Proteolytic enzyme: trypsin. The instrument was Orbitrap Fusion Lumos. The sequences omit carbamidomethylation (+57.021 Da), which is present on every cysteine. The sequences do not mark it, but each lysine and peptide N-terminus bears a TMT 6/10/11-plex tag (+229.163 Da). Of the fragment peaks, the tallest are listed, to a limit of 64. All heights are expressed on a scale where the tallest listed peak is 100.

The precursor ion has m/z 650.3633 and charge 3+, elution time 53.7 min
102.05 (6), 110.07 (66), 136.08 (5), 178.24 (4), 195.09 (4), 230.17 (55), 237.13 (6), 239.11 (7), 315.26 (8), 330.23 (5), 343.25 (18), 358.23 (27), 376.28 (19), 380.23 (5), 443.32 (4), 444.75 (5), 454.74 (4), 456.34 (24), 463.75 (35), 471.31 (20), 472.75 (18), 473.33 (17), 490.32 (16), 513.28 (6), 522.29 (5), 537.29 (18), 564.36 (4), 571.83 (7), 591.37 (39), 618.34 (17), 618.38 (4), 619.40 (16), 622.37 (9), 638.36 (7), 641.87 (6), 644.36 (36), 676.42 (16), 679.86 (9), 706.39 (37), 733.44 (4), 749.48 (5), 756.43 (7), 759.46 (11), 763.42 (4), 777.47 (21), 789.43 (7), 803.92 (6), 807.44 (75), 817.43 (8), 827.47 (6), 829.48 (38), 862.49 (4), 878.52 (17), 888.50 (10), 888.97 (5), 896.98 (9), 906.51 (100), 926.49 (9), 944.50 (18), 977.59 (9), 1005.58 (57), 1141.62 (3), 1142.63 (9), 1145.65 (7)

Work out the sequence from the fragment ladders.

Since the precursor at m/z 650.3633 has charge 3+, its neutral mass is 1948.068 Da.

Stepping through the y ions from the C-terminus, beginning from water plus a proton (19.018):
y1 376.28: +357.26 = K(+229.16)
y2 490.32: +114.04 = N
y3 591.37: +101.05 = T
y4 706.39: +115.02 = D
y5 807.44: +101.05 = T
y6 944.50: +137.06 = H
End of the y ladder to MH+: 1004.58 = a gap, left open

Take a proton (1.007) as the start and read the b series from the N-terminus:
b1 343.25: +342.24 = L/I with the terminal +229.16
b2 456.34: +113.09 = L/I
b3 619.40: +163.06 = Y
b4 676.42: +57.02 = G
b5 777.47: +101.05 = T
b6 906.51: +129.04 = E
b7 1005.58: +99.07 = V
b8 1142.63: +137.05 = H

LLYGTEVHTDTNK is the matched peptide, and its calculated mass is 1948.067 Da. Note that the steps do not separate L from I.

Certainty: firm, 99%
Identified fragments: imm E (102.05), imm H (110.07), imm Y (136.08), tag ion (230.17), int VH (237.13), int HT (239.11), a1 (315.26), b1 (343.25), y1 (376.28), b2 (456.34), y6-H2O(2+) (463.75), y6(2+) (472.75), y2 (490.32), y7-H2O(2+) (513.28), y7(2+) (522.29), b8(2+) (571.83), y3 (591.37), b3 (619.40), p-H2O(3+) (644.36), b4 (676.42), b10(2+) (679.86), y4 (706.39), a5 (749.48), b5-H2O (759.46), b5 (777.47), y5-H2O (789.43), y12(2+) (803.92), y5 (807.44), a6 (878.52), b6-H2O (888.50), b6 (906.51), y6-H2O (926.49), y6 (944.50), a7 (977.59), b7 (1005.58), b8 (1142.63)